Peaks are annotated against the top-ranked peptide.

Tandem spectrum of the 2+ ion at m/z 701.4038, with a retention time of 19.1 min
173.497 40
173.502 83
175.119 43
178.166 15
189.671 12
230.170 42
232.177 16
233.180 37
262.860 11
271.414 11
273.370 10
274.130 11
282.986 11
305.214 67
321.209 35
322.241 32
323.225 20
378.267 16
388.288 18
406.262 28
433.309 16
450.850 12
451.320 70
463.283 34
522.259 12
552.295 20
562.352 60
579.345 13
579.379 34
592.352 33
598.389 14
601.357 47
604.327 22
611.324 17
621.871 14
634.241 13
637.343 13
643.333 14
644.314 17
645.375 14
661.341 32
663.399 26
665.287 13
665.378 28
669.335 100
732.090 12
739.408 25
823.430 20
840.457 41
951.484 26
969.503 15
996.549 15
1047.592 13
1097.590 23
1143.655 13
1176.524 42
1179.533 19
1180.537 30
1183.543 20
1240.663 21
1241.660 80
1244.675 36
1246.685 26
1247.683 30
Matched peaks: 451.320 is y1; 579.379 is y2; 739.408 is y3; 840.457 is y4; 996.549 is y6; 406.262 is b1; 463.283 is b2; 562.352 is b3; 663.399 is b4; 823.430 is b5; 951.484 is b6; 433.309 is y1-H2O; 378.267 is a1; 305.214 is cleaved tag
Peptide call: (tmtpro)-TGVTC(cam)QK(tmtpro) (confidence 99%)
Mods: a TMTpro tag on the N-terminus, carbamidomethylation on C5 and a TMTpro tag on K7
Elemental formula: C47[13C]14H106N12[15N]4O18S
Calculated mass: 1400.7943 Da
Error: -0.9 ppm
Matched intensity: 27%
Species: Rattus norvegicus
Precursor neutral mass: 1400.793 Da

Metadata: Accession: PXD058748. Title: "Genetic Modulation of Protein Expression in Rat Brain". Sampled organism(s): Rattus norvegicus. Conditions of this sample: material: whole brain. The digestion used trypsin. Instrument = Orbitrap Fusion; fragmentation = HCD.